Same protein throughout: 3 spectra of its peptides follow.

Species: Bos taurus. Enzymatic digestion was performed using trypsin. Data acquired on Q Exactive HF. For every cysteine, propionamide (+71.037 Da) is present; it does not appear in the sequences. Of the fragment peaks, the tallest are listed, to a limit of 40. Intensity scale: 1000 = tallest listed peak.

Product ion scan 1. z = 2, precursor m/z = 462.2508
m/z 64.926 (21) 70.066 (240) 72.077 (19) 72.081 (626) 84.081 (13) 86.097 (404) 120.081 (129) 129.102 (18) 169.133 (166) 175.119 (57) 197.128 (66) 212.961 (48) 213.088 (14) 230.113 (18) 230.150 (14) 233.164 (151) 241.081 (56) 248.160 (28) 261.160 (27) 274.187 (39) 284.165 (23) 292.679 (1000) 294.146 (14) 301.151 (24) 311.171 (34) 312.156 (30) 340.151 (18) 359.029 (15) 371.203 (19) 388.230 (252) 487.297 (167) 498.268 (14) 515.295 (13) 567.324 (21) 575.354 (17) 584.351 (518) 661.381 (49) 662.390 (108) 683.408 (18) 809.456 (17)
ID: (pyro)-QEVPVNVR (99%)
Peak identities:
m/z 64.926 (21) [unknown] 70.066 (240) [imm P] 72.077 (19) [unknown] 72.081 (626) [imm V] 84.081 (13) [unknown] 86.097 (404) [unknown] 120.081 (129) [unknown] 129.102 (18) [unknown] 169.133 (166) [internal VP-CO] 175.119 (57) [y_1+] 197.128 (66) [internal VP] 212.961 (48) [unknown] 213.088 (14) [a_2+] 230.113 (18) [unknown] 230.150 (14) [unknown] 233.164 (151) [unknown] 241.081 (56) [b_2+] 248.160 (28) [unknown] 261.160 (27) [unknown] 274.187 (39) [y_2+] 284.165 (23) [y_5-NH3++] 292.679 (1000) [y_5++] 294.146 (14) [unknown] 301.151 (24) [unknown] 311.171 (34) [internal PVN] 312.156 (30) [a_3+] 340.151 (18) [b_3+] 359.029 (15) [unknown] 371.203 (19) [y_3-NH3+] 388.230 (252) [y_3+] 487.297 (167) [y_4+] 498.268 (14) [unknown] 515.295 (13) [unknown] 567.324 (21) [y_5-NH3+] 575.354 (17) [unknown] 584.351 (518) [y_5+] 661.381 (49) [unknown] 662.390 (108) [unknown] 683.408 (18) [unknown] 809.456 (17) [unknown]

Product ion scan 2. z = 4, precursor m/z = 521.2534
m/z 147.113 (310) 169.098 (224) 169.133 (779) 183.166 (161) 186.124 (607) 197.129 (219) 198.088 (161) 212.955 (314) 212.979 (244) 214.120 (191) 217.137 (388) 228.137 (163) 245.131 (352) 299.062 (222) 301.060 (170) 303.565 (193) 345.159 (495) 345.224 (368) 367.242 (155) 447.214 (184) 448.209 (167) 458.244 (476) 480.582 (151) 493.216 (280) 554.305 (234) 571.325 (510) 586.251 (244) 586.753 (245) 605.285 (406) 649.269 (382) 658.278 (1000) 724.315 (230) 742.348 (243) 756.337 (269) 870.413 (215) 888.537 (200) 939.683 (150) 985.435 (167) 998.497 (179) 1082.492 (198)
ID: NVMLLPVGSADDGAHSQNEK (99%)
Peak identities:
m/z 147.113 (310) [y_1+] 169.098 (224) [unknown] 169.133 (779) [internal PV-CO] 183.166 (161) [unknown] 186.124 (607) [a_2+] 197.129 (219) [internal PV] 198.088 (161) [unknown] 212.955 (314) [unknown] 212.979 (244) [unknown] 214.120 (191) [b_2+] 217.137 (388) [internal ML-CO] 228.137 (163) [unknown] 245.131 (352) [internal ML] 299.062 (222) [unknown] 301.060 (170) [unknown] 303.565 (193) [unknown] 345.159 (495) [b_3+] 345.224 (368) [unknown] 367.242 (155) [unknown] 447.214 (184) [unknown] 448.209 (167) [unknown] 458.244 (476) [b_4+] 480.582 (151) [unknown] 493.216 (280) [y_9++] 554.305 (234) [b_5-NH3+] 571.325 (510) [b_5+] 586.251 (244) [y_11++] 586.753 (245) [y_11++ iso1] 605.285 (406) [y_5+] 649.269 (382) [y_13-H2O++] 658.278 (1000) [y_13++] 724.315 (230) [unknown] 742.348 (243) [y_6+] 756.337 (269) [y_15++] 870.413 (215) [y_8+] 888.537 (200) [unknown] 939.683 (150) [unknown] 985.435 (167) [y_9+] 998.497 (179) [unknown] 1082.492 (198) [unknown]

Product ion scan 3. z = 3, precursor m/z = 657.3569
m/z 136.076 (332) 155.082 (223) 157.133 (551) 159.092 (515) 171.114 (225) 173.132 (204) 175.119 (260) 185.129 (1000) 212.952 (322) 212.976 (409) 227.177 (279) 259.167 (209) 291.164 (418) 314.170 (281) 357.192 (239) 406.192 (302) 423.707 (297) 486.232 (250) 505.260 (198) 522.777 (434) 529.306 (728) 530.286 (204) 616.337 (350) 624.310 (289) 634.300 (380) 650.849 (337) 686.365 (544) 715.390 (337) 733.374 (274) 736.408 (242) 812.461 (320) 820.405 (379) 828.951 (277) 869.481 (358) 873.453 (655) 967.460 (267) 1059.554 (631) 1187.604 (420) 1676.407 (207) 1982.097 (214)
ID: LAEWVAIQSVSAWPEKR (99%)
Peak identities:
m/z 136.076 (332) [unknown] 155.082 (223) [unknown] 157.133 (551) [a_2+] 159.092 (515) [imm W] 171.114 (225) [internal VA] 173.132 (204) [unknown] 175.119 (260) [y_1+] 185.129 (1000) [b_2+] 212.952 (322) [unknown] 212.976 (409) [unknown] 227.177 (279) [unknown] 259.167 (209) [unknown] 291.164 (418) [unknown] 314.170 (281) [b_3+] 357.192 (239) [internal WVA] 406.192 (302) [unknown] 423.707 (297) [unknown] 486.232 (250) [internal AEWV] 505.260 (198) [unknown] 522.777 (434) [unknown] 529.306 (728) [y_4+] 530.286 (204) [y_9++] 616.337 (350) [unknown] 624.310 (289) [unknown] 634.300 (380) [unknown] 650.849 (337) [y_11++] 686.365 (544) [y_12++] 715.390 (337) [y_5+] 733.374 (274) [unknown] 736.408 (242) [unknown] 812.461 (320) [unknown] 820.405 (379) [unknown] 828.951 (277) [y_14++] 869.481 (358) [unknown] 873.453 (655) [y_7+] 967.460 (267) [unknown] 1059.554 (631) [y_9+] 1187.604 (420) [y_10+] 1676.407 (207) [unknown] 1982.097 (214) [unknown]

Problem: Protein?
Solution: Cytosolic non-specific dipeptidase (CNDP2, Q3ZC84).

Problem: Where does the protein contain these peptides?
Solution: LAEWVAIQSVSAWPEKR (22-38), QEVPVNVR (152-159), NVMLLPVGSADDGAHSQNEK (431-450).

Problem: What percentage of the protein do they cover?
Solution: They account for 45 of the protein's 475 residues (9%).